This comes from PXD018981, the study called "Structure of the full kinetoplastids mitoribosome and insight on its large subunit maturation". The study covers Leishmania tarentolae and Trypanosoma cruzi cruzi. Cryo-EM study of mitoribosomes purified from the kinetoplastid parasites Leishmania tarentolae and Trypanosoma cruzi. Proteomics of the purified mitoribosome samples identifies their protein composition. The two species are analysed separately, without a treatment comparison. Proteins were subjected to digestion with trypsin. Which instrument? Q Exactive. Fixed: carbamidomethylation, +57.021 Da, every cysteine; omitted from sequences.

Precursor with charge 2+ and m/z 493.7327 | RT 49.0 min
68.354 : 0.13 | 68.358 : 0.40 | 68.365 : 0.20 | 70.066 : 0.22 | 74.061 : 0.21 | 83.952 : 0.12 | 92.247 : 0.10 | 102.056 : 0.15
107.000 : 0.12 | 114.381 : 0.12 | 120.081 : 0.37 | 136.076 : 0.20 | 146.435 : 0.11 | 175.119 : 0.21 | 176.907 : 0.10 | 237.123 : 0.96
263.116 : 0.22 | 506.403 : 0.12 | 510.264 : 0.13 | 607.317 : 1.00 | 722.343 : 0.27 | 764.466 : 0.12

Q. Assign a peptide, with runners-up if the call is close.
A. TYDPTYAR
Est. probability: 0.99
Other contenders: -

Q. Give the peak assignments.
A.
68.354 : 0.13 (?) | 68.358 : 0.40 (?) | 68.365 : 0.20 (?) | 70.066 : 0.22 (P immonium) | 74.061 : 0.21 (a1) | 83.952 : 0.12 (?) | 92.247 : 0.10 (?) | 102.056 : 0.15 (?)
107.000 : 0.12 (?) | 114.381 : 0.12 (?) | 120.081 : 0.37 (?) | 136.076 : 0.20 (Y immonium) | 146.435 : 0.11 (?) | 175.119 : 0.21 (y1) | 176.907 : 0.10 (?) | 237.123 : 0.96 (a2)
263.116 : 0.22 (?) | 506.403 : 0.12 (?) | 510.264 : 0.13 (y4) | 607.317 : 1.00 (y5) | 722.343 : 0.27 (y6) | 764.466 : 0.12 (?)

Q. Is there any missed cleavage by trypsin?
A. No missed cleavages.

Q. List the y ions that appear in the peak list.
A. y1, y4, y5 and y6.

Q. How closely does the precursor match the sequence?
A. The m/z should be 493.7325 in theory, so the error is +0.3 ppm.

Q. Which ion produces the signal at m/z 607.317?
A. The peak at m/z 607.317 is assigned to y5, which represents the last 5 residues (PTYAR), charge 1+.